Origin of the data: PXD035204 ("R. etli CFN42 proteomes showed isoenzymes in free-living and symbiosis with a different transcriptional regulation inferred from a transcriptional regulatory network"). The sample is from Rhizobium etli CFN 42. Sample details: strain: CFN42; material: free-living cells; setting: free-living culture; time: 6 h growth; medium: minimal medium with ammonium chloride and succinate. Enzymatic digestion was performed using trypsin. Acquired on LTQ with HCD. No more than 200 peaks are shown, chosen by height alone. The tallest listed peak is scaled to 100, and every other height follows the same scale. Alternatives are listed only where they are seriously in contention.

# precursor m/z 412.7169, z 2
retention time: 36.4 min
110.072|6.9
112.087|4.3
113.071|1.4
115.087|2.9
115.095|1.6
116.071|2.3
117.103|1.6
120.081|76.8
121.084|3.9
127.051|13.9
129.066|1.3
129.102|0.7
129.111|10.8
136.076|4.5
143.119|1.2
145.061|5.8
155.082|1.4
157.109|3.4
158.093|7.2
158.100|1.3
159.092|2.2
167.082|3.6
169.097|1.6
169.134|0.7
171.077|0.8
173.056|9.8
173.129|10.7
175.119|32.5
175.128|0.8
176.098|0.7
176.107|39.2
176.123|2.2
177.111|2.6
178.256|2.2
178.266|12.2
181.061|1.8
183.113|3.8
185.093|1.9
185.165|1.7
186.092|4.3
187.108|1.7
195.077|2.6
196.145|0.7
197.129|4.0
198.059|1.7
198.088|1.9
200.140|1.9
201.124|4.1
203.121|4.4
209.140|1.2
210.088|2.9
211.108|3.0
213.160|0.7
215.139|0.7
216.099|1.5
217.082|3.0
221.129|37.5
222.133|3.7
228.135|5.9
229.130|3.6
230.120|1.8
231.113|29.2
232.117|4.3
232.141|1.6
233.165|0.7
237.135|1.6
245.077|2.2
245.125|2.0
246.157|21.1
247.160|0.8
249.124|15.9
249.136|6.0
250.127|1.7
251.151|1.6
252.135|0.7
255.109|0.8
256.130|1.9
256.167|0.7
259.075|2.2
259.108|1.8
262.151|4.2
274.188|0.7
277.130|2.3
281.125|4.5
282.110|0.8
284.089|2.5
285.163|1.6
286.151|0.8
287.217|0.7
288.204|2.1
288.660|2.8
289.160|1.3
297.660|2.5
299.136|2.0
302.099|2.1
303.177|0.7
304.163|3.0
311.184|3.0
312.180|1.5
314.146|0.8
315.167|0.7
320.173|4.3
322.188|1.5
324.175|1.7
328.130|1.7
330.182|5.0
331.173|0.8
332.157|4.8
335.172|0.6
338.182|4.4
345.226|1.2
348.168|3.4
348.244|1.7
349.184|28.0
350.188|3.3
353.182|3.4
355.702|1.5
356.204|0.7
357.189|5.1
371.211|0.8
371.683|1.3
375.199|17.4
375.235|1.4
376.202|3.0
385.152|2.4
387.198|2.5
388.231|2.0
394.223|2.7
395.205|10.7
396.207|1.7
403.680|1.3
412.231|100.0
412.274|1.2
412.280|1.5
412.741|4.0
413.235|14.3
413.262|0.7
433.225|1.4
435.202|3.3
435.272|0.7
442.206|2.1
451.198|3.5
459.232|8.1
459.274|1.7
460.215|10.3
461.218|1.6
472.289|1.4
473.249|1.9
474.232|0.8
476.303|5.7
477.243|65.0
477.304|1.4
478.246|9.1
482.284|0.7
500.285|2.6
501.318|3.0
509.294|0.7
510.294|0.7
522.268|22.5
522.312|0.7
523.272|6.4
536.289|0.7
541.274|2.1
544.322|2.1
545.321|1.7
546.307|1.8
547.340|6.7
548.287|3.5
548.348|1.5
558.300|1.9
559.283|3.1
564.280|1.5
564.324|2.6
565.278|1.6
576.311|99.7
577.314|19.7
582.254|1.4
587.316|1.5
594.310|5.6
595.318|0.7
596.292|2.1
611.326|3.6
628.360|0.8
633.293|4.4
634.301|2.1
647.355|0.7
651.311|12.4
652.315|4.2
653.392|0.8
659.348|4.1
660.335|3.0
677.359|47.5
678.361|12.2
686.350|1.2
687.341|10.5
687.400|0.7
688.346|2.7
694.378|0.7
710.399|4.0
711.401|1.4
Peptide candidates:
1) FTVQSSR	99%
Calculated mass: 823.4188 Da
Precursor mass error: +0.5 ppm
Explained intensity: 50%
Cleavages seen: 6 of 6
Source protein: Methyltransferase protein (RHE_CH01105, Q2KB74)
Measured neutral mass: 823.419 Da
Order not shown by the fragments: none
Matched peaks:
ion	m/z
y5	576.311
Imm-F	120.081
y4	477.243
y6	677.359
a2	221.129
y1	175.119
b2-H2O	231.113
y3	349.184
y5+i	577.314
b2	249.124
y6+i	678.361
int TV-CO	173.129
y4-NH3	460.215
y4+i	478.246
y4-H2O	459.232
y1-NH3	158.093
int VQ	228.135
b3-H2O	330.182
y3-NH3	332.157
b6-NH3	633.293
Imm-R-NH3	112.087
b2-H2O+i	232.117
y2	262.151
int TV	201.124
y6-H2O	659.348
Imm-F+i	121.084
int TV-H2O	183.113
a2+i	222.133
y1-H2O	157.109
y3+i	350.188
y5-NH3	559.283
y6-NH3	660.335
y5²⁺	288.660
b6-NH3+i	634.301
y2-NH3	245.125
y5-H2O	558.300
int QS-H2O	198.088
int VQ-CO	200.140
y4-H2O²⁺	230.120
b2+i	250.127
y4-NH3+i	461.218
int QS	216.099
y5²⁺+i	289.160
y3-H2O	331.173
int VQS	315.167